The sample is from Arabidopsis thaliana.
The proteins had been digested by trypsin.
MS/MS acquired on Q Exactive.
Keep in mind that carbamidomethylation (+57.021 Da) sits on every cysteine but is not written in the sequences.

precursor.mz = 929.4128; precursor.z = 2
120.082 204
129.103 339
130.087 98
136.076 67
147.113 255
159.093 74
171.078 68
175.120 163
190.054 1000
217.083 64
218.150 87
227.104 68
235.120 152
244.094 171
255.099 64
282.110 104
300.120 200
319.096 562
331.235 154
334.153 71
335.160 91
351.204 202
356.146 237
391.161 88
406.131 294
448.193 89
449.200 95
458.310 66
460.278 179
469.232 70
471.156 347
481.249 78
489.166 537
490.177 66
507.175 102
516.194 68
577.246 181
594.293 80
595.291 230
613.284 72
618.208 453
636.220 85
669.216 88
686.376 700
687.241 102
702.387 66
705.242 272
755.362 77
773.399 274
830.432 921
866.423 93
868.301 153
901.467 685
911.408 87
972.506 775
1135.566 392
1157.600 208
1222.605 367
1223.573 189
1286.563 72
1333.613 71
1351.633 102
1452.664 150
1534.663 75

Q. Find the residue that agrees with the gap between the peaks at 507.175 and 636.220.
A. Here the gap is 129.045, a match for glutamate (E) with its residue mass of 129.043.

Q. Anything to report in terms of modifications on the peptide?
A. Reportable modification: yes; acetylation on the N-terminus and oxidation on M1.

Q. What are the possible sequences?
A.
#1 (ac)-M(ox)ESTESYAAGSPEELAK | secure, 99%

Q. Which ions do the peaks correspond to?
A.
  147.11 y1
  218.15 y2
  331.24 y3
  460.28 y4
  686.38 y6
  773.40 y7
  830.43 y8
  901.47 y9
  972.51 y10
  1135.57 y11
  1222.61 y12
  1351.63 y13
  1452.66 y14
  190.05 b1
  319.10 b2
  406.13 b3
  507.18 b4
  636.22 b5
  129.10 y1-H2O
  130.09 y1-NH3
  1333.61 y13-H2O
  255.10 b2-CH4SO
  489.17 b4-H2O
  618.21 b5-H2O
  705.24 b6-H2O
  868.30 b7-H2O
  217.08 internal ES
  227.10 internal PE
  356.15 internal PEE
  469.23 internal PEEL
  136.08 imm. Y

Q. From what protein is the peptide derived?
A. Protein BTR1 (BTR1, Q9LZ82), residues 1 to 17 (other genes whose proteins hold it: 2).

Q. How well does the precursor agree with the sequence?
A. Using the theoretical m/z of 929.4066, one obtains an error of +6.7 ppm.

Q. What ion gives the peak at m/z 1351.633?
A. m/z 1351.633, ion y13, the last 13 residues (ESYAAGSPEELAK), charge 1+.